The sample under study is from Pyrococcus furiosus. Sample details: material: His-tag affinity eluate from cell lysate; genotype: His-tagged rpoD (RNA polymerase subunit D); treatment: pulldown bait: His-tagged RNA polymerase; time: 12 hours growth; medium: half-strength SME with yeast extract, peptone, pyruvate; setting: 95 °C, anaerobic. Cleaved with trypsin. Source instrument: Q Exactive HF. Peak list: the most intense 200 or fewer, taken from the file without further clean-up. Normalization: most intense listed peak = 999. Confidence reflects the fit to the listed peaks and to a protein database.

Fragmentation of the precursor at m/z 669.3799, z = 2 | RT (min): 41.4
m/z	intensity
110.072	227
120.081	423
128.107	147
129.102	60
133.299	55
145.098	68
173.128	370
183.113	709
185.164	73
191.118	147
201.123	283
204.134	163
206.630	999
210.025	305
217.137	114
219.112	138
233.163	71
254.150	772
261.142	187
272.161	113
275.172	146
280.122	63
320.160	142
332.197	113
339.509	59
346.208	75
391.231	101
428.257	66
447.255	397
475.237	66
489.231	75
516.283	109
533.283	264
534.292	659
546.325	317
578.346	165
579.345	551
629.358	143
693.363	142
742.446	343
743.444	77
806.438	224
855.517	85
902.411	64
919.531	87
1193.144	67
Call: VTAFILM(ox)VTAAGK (0.99)
PTMs: oxidation on M7; Calculated mass: 1336.7425 Da; Precursor mass error: +2.1 ppm; Explained intensity: 54%; Bonds covered: 10 of 12; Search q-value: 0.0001; Stretches of unproven order: V1-T2, G12-K13
Ions assigned:
  120.081 imm(F)
  129.102 y1-H2O+
  173.128 a2+
  183.113 b2-H2O+
  191.118 int AF-CO
  201.123 b2+
  204.134 y2+
  219.112 int AF
  254.150 b3-H2O+
  272.161 b3+
  275.172 y3+
  320.160 int TAF
  332.197 int AFI
  346.208 y4+
  447.255 y5+
  546.325 y6+
  629.358 y7-CH4SO+
  693.363 y7+
  742.446 y8-CH4SO+
  743.444 y8-CH4SO+ isotope
  806.438 y8+
  919.531 y9+